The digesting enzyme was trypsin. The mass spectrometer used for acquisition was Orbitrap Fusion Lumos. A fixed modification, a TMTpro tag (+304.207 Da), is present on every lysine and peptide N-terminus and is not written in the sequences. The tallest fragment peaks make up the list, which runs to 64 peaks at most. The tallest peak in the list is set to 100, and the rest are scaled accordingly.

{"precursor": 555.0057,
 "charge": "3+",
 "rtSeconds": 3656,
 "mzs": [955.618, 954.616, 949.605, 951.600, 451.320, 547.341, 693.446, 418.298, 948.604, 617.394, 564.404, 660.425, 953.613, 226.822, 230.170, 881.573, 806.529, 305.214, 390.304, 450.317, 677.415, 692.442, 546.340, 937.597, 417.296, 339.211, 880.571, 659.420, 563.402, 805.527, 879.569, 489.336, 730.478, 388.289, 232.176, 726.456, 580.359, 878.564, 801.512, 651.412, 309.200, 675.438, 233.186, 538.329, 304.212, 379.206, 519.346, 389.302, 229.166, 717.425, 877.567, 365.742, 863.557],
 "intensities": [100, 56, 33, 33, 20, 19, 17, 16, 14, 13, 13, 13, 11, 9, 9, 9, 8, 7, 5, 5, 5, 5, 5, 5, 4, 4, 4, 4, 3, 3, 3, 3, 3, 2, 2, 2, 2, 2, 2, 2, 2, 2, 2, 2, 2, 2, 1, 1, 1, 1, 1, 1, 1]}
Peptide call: LAQIAANPEK
Conf.: 90%
Not ruled out: -
Molecular formula: C62[13C]14H129N15[15N]4O21
Calculated mass: 1661.9962 Da
Precursor mass error: -0.5 ppm
Intensity explained: 16%
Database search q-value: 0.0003
Observed mass: 1661.995 Da
Residues the ladder does not order: A6-N7
Ion assignments: tag ion = 305.214, y(3)++ = 339.211, a(1) = 390.304, b(1) = 418.298, y(1) = 451.320, b(2) = 489.336, y(2) = 580.359, b(3) = 617.394, y(3) = 677.415, b(4) = 730.478, b(5) = 801.512